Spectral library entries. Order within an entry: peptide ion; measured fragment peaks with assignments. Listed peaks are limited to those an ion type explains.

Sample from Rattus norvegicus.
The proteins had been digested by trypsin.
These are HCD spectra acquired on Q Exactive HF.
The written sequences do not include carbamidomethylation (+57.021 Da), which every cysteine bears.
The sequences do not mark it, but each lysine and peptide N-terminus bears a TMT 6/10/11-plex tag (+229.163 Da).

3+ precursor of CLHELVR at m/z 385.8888
102.055   6 imm(E); 110.072   100 imm(H); 112.087   9 imm(R-NH3); 157.109   2 y1-H2O;
158.093   15 y1-NH3; 175.119   56 y1; 215.139   3 int EL-CO; 230.171   34 tag ion;
243.134   2 int EL; 257.162   6 y2-NH3; 267.109   2 int HE; 274.187   5 y2;
320.676   9 b3^2; 327.190   5 y5^2; 362.208   7 a1; 370.246   2 y3-NH3;
379.885   3 prec-H2O^3; 390.201   37 b1; 475.291   11 a2; 498.303   5 y4-H2O;
503.285   23 b2; 516.315   32 y4; 640.347   3 b3; 653.375   6 y5;
766.457   2 y6
Chance of being right: 98%

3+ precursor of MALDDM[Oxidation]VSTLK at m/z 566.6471
230.171   62 tag ion; 376.276   100 y1; 378.095   4 int DDM[Oxidation]; 432.247   10 b2;
489.361   73 y2; 545.334   17 b3; 590.409   26 y3; 660.359   14 b4;
677.443   40 y4; 775.387   50 b5; 858.427   7 b6-CH4SO; 922.427   29 b6
Chance of being right: 99%